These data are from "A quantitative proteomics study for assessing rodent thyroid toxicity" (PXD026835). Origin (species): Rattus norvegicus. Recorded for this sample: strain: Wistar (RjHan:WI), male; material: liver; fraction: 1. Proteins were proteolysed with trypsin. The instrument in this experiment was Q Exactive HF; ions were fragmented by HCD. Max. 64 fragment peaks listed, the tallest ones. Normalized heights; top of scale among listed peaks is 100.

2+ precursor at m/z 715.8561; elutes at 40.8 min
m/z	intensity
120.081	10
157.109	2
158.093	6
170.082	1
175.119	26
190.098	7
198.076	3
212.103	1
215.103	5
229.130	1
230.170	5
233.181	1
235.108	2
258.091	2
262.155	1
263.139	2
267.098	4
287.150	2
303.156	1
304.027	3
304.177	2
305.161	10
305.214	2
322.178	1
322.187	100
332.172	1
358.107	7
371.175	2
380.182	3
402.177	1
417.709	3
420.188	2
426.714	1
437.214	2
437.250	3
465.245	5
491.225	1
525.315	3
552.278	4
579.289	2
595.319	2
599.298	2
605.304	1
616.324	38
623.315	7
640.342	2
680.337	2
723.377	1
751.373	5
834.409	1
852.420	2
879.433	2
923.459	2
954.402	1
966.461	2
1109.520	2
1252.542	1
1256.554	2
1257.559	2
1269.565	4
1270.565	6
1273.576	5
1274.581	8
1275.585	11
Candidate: (tmtpro)-C(cam)SAQTAADFR
Reliability: high, 99%
PTMs: a TMTpro tag on the N-terminus and carbamidomethylation on C1; Elemental formula: C53[13C]7H96N16[15N]2O20S; Theoretical neutral mass: 1429.6945 Da; Error: +2.2 ppm; Share of listed intensity explained: 58%; Species: Rattus norvegicus; Stretches of unproven order: none
Fragment assignments:
120.081	10	Imm-F
157.109	2	y1-H2O
158.093	6	y1-NH3
170.082	1	none
175.119	26	y1
190.098	7	none
198.076	3	none
212.103	1	none
215.103	5	none
229.130	1	none
230.170	5	none
233.181	1	none
235.108	2	none
258.091	2	none
262.155	1	none
263.139	2	none
267.098	4	none
287.150	2	none
303.156	1	none
304.027	3	none
304.177	2	y2-H2O
305.161	10	y2-NH3
305.214	2	tag ion
322.178	1	none
322.187	100	y2
332.172	1	none
358.107	7	none
371.175	2	none
380.182	3	none
402.177	1	none
417.709	3	none
420.188	2	y3-NH3
426.714	1	none
437.214	2	y3
437.250	3	a1
465.245	5	b1
491.225	1	y4-NH3
525.315	3	none
552.278	4	b2
579.289	2	y5
595.319	2	a3
599.298	2	none
605.304	1	b3-H2O
616.324	38	none
623.315	7	b3
640.342	2	none
680.337	2	y6
723.377	1	a4
751.373	5	b4
834.409	1	b5-H2O
852.420	2	b5
879.433	2	y8
923.459	2	b6
954.402	1	none
966.461	2	y9
1109.520	2	b8
1252.542	1	none
1256.554	2	none
1257.559	2	none
1269.565	4	none
1270.565	6	none
1273.576	5	none
1274.581	8	none
1275.585	11	none